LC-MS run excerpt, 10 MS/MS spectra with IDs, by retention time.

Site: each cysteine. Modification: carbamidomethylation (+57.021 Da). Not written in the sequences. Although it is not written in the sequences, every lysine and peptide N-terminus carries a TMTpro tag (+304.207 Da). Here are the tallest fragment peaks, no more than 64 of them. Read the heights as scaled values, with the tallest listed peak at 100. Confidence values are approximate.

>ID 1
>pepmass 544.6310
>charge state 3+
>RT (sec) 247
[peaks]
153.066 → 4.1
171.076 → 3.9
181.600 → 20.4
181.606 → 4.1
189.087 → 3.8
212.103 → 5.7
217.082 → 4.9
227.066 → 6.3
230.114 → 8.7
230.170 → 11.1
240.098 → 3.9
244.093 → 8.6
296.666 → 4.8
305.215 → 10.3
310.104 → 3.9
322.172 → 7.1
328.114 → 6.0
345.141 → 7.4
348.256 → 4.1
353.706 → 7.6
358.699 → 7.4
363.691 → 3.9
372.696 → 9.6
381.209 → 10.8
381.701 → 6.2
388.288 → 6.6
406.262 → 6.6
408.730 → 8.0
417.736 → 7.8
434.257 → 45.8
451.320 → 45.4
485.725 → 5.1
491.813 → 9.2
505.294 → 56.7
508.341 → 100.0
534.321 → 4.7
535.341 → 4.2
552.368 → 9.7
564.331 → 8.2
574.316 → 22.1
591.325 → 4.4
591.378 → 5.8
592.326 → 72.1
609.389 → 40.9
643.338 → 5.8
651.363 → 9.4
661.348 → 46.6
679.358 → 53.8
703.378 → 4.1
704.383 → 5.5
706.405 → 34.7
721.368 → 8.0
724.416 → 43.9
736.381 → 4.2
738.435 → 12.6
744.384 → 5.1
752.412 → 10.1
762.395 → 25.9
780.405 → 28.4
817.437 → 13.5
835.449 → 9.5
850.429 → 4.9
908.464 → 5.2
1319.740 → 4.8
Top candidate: EASSTQDTGK
Chance of being right: 99%
What each peak is: internal-ST-H2O = 171.08; internal-ST = 189.09; internal-TQ-H2O = 212.10; internal-DT = 217.08; internal-TQ = 230.11; internal-QD = 244.09; tag ion = 305.22; internal-TQD = 345.14; y4-H2O 2+ = 353.71; a1 = 406.26; y5-H2O 2+ = 417.74; b1 = 434.26; y1 = 451.32; b2 = 505.29; y2 = 508.34; a3 = 564.33; b3-H2O = 574.32; y3-H2O = 591.38; b3 = 592.33; y3 = 609.39; a4 = 651.36; b4-H2O = 661.35; b4 = 679.36; y4-H2O = 706.41; y4 = 724.42; a5 = 752.41; b5-H2O = 762.40; b5 = 780.41; y5-NH3 = 835.45; b6 = 908.46

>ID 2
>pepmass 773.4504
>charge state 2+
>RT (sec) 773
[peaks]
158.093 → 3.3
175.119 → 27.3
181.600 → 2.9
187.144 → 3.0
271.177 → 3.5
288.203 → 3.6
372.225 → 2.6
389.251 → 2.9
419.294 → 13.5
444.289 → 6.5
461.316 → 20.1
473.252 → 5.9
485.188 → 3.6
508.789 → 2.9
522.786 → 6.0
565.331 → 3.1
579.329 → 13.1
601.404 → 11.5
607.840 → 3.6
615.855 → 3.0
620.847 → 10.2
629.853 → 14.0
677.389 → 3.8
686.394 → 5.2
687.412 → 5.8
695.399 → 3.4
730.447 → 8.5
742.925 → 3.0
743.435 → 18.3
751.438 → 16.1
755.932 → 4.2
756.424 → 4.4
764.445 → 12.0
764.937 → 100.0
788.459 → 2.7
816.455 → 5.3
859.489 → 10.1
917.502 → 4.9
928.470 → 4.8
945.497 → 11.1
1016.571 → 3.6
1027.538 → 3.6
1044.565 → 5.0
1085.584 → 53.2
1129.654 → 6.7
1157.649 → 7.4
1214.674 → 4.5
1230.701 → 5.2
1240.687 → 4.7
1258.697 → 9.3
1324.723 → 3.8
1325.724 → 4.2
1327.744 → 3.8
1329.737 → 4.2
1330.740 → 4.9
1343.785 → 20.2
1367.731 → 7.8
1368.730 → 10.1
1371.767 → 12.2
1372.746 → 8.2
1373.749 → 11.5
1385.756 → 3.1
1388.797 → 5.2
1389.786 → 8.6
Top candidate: RPEEEVLTLR
Chance of being right: 99%
What each peak is: y1-NH3 = 158.09; y1 = 175.12; y2-NH3 = 271.18; y2 = 288.20; y3-NH3 = 372.23; y3 = 389.25; b1 = 461.32; b5 2+ = 473.25; internal-PEEE = 485.19; b6 2+ = 522.79; b7 2+ = 579.33; y5 = 601.40; b8-H2O 2+ = 620.85; b8 2+ = 629.85; b9-H2O 2+ = 677.39; b9 2+ = 686.39; b3 = 687.41; y6 = 730.45; p-H2O 2+ = 764.45; p-NH3 2+ = 764.94; a4 = 788.46; b4 = 816.46; y7 = 859.49; a5 = 917.50; b5-NH3 = 928.47; b5 = 945.50; a6 = 1016.57; b6-NH3 = 1027.54; b6 = 1044.57; y9 = 1085.58; a7 = 1129.65; b7 = 1157.65; a8 = 1230.70; b8-H2O = 1240.69; b8 = 1258.70

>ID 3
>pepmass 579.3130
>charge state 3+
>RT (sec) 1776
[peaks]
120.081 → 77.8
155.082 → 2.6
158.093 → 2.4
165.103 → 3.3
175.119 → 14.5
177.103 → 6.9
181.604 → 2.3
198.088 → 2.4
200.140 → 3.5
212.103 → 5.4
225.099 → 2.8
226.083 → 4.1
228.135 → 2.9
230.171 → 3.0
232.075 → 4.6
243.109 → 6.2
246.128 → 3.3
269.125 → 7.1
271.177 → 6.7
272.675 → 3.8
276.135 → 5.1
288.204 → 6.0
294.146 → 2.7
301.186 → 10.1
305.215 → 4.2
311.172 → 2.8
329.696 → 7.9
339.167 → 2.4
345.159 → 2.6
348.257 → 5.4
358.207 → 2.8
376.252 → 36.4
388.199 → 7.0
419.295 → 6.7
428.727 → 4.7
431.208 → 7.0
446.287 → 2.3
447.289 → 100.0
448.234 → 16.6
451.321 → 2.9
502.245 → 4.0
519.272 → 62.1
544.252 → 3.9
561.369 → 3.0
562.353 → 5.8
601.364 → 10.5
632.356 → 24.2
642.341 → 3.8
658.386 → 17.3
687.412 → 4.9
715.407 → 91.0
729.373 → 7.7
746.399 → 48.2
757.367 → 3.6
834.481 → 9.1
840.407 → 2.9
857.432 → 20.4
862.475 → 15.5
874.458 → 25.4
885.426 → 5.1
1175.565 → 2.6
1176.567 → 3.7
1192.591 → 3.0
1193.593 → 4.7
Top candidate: AAPGGGFQNIACLR
Chance of being right: 99%
What each peak is: imm. F = 120.08; internal-PG = 155.08; y1-NH3 = 158.09; y1 = 175.12; internal-NI-CO = 200.14; internal-PGG = 212.10; internal-NI = 228.14; internal-AC = 232.08; internal-QN = 243.11; internal-PGGG = 269.13; y2-NH3 = 271.18; internal-FQ = 276.14; y2 = 288.20; tag ion = 305.22; internal-IAC = 345.16; a1 = 348.26; b1 = 376.25; a2 = 419.30; y3-NH3 = 431.21; b2 = 447.29; y3 = 448.23; y4-NH3 = 502.25; y4 = 519.27; internal-PGGGFQ = 544.25; b4 = 601.36; y5 = 632.36; b5 = 658.39; a6 = 687.41; b6 = 715.41; y6-NH3 = 729.37; y6 = 746.40; a7 = 834.48; y7-NH3 = 857.43; b7 = 862.48; y7 = 874.46; y11-NH3 = 1175.57; y11-NH3 iso1 = 1176.57; y11 = 1192.59

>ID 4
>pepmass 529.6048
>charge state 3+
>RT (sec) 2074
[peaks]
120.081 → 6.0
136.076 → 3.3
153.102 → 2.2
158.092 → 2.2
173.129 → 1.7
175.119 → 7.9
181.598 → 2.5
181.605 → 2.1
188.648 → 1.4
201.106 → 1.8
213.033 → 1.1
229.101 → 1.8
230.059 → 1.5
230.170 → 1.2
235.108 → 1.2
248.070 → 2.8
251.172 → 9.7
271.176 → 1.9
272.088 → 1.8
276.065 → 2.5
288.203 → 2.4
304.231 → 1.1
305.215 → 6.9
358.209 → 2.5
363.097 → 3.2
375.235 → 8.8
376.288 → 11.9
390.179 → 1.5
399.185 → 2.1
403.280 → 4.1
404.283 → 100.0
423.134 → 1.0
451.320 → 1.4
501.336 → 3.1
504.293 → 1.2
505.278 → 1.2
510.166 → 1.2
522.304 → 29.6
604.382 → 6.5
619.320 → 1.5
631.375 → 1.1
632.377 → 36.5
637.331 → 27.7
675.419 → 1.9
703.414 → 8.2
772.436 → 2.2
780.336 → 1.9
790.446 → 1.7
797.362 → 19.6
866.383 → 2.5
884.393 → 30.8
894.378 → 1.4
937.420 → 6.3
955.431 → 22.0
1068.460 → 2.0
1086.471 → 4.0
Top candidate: VPMASCDFSIR
Chance of being right: 99%
What each peak is: imm. F = 120.08; y1-NH3 = 158.09; y1 = 175.12; internal-PM-CO = 201.11; internal-PM = 229.10; internal-SC-H2O = 230.06; internal-FS = 235.11; internal-SC = 248.07; y2-NH3 = 271.18; internal-CD = 276.07; y2 = 288.20; tag ion = 305.22; y3-NH3 = 358.21; internal-SCD = 363.10; y3 = 375.24; a1 = 376.29; y6-H2O 2+ = 390.18; y6 2+ = 399.19; b1 = 404.28; internal-CDF = 423.13; b2 = 501.34; y4-H2O = 504.29; y4-NH3 = 505.28; internal-SCDF = 510.17; y4 = 522.30; a3 = 604.38; y5-H2O = 619.32; b3 = 632.38; y5 = 637.33; a4 = 675.42; b4 = 703.41; b5-H2O = 772.44; y6-NH3 = 780.34; b5 = 790.45; y6 = 797.36; y7-H2O = 866.38; y7 = 884.39; y8-H2O = 937.42; y8 = 955.43; y9-H2O = 1068.46; y9 = 1086.47

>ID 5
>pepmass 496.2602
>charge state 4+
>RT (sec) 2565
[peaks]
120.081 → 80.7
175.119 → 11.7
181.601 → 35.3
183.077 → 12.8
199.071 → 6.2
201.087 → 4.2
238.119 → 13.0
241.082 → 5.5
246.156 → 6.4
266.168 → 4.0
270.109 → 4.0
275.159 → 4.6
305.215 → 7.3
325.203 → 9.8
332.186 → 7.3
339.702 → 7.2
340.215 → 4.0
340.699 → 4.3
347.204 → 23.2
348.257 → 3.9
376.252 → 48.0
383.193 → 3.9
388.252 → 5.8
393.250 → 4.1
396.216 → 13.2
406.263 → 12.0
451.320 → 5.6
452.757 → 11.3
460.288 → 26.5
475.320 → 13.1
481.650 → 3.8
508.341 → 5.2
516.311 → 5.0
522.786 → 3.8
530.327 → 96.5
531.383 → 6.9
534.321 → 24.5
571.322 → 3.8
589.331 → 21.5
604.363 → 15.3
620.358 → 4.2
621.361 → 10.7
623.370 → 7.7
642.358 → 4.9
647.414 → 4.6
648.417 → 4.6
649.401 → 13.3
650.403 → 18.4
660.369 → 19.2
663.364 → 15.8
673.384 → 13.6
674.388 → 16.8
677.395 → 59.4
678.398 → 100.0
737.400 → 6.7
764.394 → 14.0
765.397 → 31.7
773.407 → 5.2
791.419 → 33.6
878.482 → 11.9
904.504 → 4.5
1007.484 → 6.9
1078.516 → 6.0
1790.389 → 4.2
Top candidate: TQEQLASEMAELTAR
Chance of being right: 98%
What each peak is: y1 = 175.12; y2 = 246.16; tag ion = 305.22; y3 = 347.20; b1 = 406.26; y4 = 460.29; b2-H2O = 516.31; b2 = 534.32; y5-H2O = 571.32; y5 = 589.33; y6-H2O = 642.36; y6 = 660.37; b3 = 663.36; b4-H2O = 773.41; b4 = 791.42; b5 = 904.50; y9 = 1007.48; y10 = 1078.52

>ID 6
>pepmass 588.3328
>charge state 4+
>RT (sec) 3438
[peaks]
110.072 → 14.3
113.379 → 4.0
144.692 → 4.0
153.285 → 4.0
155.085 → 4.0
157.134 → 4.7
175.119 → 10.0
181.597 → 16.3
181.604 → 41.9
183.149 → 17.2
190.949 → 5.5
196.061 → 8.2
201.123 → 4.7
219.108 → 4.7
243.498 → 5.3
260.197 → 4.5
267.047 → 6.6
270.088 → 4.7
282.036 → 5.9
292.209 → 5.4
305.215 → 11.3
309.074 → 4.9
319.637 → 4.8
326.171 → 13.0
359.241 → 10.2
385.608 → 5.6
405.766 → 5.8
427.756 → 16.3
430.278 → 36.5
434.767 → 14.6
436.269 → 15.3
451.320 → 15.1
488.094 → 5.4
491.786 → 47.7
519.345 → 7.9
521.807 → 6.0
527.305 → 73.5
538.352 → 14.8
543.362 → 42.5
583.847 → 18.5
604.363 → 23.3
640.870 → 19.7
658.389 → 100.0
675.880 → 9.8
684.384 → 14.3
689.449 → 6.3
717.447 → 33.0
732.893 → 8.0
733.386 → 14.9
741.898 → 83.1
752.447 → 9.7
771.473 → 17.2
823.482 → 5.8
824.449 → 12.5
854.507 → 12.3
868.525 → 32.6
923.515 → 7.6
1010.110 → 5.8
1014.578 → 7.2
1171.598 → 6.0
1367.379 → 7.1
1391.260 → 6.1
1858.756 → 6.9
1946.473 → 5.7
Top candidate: VAEIHQALNSDPIDLAALR
Chance of being right: 99%
What each peak is: imm. H = 110.07; y1 = 175.12; tag ion = 305.22; internal-DPI = 326.17; y3 = 359.24; b5 2+ = 427.76; y4 = 430.28; y8 2+ = 434.77; b6 2+ = 491.79; b7 2+ = 527.31; y5 = 543.36; b8 2+ = 583.85; b3 = 604.36; b9 2+ = 640.87; y6 = 658.39; b10 2+ = 684.38; a4 = 689.45; b4 = 717.45; b11-H2O 2+ = 732.89; b11-NH3 2+ = 733.39; b11 2+ = 741.90; y7 = 771.47; b5 = 854.51; y8 = 868.53

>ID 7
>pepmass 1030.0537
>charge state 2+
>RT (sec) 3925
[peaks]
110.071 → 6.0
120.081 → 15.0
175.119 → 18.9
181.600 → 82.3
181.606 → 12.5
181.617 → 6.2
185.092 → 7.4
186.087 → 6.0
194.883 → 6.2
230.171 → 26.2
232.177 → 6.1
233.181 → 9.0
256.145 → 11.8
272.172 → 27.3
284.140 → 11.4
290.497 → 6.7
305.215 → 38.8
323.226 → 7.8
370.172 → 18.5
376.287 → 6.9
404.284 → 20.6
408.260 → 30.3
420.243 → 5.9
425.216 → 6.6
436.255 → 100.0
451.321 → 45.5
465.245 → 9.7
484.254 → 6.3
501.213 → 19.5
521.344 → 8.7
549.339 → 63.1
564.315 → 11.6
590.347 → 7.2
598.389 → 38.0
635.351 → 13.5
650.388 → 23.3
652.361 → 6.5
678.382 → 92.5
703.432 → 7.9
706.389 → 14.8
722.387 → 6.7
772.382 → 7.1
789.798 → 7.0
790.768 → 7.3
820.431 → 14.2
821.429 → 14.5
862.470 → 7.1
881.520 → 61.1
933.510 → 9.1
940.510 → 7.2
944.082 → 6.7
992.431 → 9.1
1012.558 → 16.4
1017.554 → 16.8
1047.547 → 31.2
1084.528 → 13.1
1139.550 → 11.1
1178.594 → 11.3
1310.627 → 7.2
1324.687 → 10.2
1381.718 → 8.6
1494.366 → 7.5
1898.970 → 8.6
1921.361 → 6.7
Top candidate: MLEPSANMPWFK
Chance of being right: 99%
What each peak is: imm. F = 120.08; internal-PS = 185.09; internal-AN = 186.09; internal-PW-CO = 256.15; internal-PW = 284.14; tag ion = 305.22; internal-PSAN = 370.17; a1 = 408.26; b1 = 436.26; y1 = 451.32; internal-PSANM = 501.21; a2 = 521.34; b2 = 549.34; y2 = 598.39; a3 = 650.39; b3 = 678.38; b5 = 862.47; y4 = 881.52; b6 = 933.51; y5 = 1012.56; b7 = 1047.55; b8 = 1178.59; y9 = 1381.72

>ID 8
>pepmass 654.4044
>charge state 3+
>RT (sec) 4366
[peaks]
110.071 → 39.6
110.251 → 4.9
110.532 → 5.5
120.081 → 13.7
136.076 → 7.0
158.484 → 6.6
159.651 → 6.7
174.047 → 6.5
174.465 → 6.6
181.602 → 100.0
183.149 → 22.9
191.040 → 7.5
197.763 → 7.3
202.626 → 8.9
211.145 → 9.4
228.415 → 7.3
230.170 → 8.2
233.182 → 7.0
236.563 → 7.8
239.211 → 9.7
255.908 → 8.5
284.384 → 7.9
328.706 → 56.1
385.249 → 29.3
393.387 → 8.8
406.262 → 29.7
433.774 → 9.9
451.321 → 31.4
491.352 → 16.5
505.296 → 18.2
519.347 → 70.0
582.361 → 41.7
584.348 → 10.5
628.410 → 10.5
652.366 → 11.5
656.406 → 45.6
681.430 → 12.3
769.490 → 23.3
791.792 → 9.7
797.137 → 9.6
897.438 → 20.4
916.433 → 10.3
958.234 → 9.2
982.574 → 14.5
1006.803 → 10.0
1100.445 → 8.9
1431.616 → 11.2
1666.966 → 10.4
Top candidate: TLHLPIMGLVMK
Chance of being right: 99%
What each peak is: imm. H = 110.07; internal-LP-CO = 183.15; internal-LP = 211.15; b3 2+ = 328.71; b4 2+ = 385.25; b1 = 406.26; b5 2+ = 433.77; y1 = 451.32; a2 = 491.35; b2 = 519.35; y2 = 582.36; b8 2+ = 584.35; a3 = 628.41; b3 = 656.41; y3 = 681.43; b4 = 769.49; y6 = 982.57

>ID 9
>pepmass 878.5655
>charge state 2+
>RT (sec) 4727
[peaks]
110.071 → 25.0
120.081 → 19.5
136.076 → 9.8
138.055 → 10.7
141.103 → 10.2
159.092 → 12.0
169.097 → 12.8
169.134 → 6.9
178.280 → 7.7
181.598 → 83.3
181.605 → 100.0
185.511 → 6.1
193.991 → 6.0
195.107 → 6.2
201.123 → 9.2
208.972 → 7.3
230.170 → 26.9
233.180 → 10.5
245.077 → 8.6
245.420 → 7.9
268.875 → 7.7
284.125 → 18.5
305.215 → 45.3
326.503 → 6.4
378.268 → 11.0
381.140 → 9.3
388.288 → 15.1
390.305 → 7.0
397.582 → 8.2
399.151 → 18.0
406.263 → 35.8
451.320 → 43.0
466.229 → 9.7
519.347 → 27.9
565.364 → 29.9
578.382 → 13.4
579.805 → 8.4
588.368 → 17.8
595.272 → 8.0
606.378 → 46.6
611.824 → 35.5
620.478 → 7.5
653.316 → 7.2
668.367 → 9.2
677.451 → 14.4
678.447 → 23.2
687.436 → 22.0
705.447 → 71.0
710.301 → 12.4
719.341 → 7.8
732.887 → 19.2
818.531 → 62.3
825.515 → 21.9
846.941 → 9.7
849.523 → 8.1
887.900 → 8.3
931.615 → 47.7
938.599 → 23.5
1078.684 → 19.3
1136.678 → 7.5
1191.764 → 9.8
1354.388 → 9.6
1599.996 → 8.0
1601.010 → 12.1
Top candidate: TISVILFLNK
Chance of being right: 99%
What each peak is: imm. F = 120.08; internal-IS = 201.12; tag ion = 305.22; a1 = 378.27; b1 = 406.26; y1 = 451.32; b2 = 519.35; y2 = 565.36; a3 = 578.38; b3-H2O = 588.37; b3 = 606.38; a4 = 677.45; y3 = 678.45; b4-H2O = 687.44; b4 = 705.45; b5 = 818.53; y4 = 825.52; b6 = 931.62; y5 = 938.60; b7 = 1078.68; b8 = 1191.76

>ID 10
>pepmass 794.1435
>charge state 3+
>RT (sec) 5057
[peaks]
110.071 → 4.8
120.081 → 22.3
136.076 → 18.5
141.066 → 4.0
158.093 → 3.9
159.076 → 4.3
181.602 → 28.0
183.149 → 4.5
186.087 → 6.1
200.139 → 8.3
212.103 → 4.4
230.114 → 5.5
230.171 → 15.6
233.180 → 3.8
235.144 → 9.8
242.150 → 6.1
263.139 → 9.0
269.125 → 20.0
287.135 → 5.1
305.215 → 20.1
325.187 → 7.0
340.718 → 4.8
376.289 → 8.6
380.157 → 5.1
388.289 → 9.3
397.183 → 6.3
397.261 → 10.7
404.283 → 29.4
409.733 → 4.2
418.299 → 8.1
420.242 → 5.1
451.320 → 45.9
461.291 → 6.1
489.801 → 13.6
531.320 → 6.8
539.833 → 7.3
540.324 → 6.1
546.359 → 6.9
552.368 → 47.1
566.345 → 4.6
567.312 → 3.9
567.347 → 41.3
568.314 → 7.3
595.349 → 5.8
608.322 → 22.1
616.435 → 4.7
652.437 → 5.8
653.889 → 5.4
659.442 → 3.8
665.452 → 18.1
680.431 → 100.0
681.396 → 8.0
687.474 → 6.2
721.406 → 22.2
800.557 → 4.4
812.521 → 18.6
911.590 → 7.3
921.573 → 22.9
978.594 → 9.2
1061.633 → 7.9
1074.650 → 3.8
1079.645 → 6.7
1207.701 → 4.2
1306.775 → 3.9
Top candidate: VYLIQGTQVYVFLTK
Chance of being right: 99%
What each peak is: imm. F = 120.08; imm. Y = 136.08; internal-GT-H2O = 141.07; internal-QG-CO = 158.09; internal-GT = 159.08; internal-QG = 186.09; internal-TQ-H2O = 212.10; internal-TQ = 230.11; internal-VY-CO = 235.14; internal-IQ = 242.15; internal-VY = 263.14; internal-QGT-H2O = 269.13; internal-QGT = 287.14; tag ion = 305.22; a1 = 376.29; b1 = 404.28; y1 = 451.32; y2 = 552.37; b2 = 567.35; a3 = 652.44; y3 = 665.45; b3 = 680.43; y4 = 812.52; y5 = 911.59; b5 = 921.57; b6 = 978.59; b7-H2O = 1061.63; y6 = 1074.65; b7 = 1079.65; b8 = 1207.70; b9 = 1306.78

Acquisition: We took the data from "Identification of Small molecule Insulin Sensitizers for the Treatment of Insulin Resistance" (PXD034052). Biological source: Mus musculus. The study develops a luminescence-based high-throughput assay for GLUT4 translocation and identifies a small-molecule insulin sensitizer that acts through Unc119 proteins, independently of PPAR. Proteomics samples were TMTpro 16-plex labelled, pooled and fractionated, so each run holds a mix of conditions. Sample details: multiplex: pooled TMTpro-16plex channels of mixed experimental conditions. Digestion: trypsin. Recorded with HCD fragmentation (instrument: Orbitrap Eclipse).